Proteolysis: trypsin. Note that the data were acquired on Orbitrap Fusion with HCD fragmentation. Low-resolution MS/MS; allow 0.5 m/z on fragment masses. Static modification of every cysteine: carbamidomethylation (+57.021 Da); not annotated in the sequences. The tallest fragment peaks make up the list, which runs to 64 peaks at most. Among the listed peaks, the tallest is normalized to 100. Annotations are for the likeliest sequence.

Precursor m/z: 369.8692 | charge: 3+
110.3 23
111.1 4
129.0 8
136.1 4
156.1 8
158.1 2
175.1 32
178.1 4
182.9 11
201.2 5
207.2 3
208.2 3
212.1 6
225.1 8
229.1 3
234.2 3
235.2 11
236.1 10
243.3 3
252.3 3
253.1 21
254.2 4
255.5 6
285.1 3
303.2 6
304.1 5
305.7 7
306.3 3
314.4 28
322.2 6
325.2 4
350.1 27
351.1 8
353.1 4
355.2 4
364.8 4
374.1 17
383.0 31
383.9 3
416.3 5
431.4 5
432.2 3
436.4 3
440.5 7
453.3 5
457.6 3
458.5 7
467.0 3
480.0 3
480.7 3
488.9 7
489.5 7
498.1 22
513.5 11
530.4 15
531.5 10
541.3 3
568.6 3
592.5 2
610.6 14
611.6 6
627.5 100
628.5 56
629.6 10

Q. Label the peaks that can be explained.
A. y5 627.5 | y1 175.1 | y6²⁺ 383.0 | y5²⁺ 314.4 | immonium H 110.3 | y8²⁺ 498.1 | y4 530.4 | y2 303.2 | y3 416.3 | b2 229.1

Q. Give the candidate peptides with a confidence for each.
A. LDDHPNLKR
Match confidence: 99%

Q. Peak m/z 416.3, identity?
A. m/z 416.3 is y3: the last 3 residues (LKR), charge 1+.

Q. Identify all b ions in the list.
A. b2.